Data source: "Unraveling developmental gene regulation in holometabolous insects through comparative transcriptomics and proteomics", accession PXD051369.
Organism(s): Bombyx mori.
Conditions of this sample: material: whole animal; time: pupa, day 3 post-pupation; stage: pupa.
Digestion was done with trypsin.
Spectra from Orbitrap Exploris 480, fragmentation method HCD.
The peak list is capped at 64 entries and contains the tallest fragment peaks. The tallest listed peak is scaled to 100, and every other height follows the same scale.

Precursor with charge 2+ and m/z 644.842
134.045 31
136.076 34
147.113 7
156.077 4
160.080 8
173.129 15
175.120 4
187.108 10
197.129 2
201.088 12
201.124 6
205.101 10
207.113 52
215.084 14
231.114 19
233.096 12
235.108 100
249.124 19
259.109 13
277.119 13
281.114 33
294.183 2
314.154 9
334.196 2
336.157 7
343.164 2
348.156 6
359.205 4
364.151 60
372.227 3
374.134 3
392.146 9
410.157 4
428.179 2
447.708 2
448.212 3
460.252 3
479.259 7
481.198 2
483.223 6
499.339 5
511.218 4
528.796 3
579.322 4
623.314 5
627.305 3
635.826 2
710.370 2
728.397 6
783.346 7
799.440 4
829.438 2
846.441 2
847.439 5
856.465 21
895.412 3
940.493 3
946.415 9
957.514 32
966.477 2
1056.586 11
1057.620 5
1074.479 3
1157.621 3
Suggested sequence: MTVTGANDRPVK
Posterior probability: 0.99
Protein match: Peptidyl-prolyl cis-trans isomerase (733019, Q1HPL6); Residues: 170-181; Organism: Bombyx mori; Measured neutral mass: 1287.669 Da; Cleavage: one end was not made by the enzyme; Residues whose order the peaks leave open: N7-D8, R9-V11
Peak identities: y1 (147.113); a2 (205.101); b2-H2O (215.084); b2 (233.096); b3-H2O (314.154); y9++ (479.259); y4 (499.339); y10++ (528.796); y11++ (579.322); prec-H2O++ (635.826); y6 (728.397); y7 (799.440); y8 (856.465); y9-NH3 (940.493); y9 (957.514); y10 (1056.586); y11 (1157.621)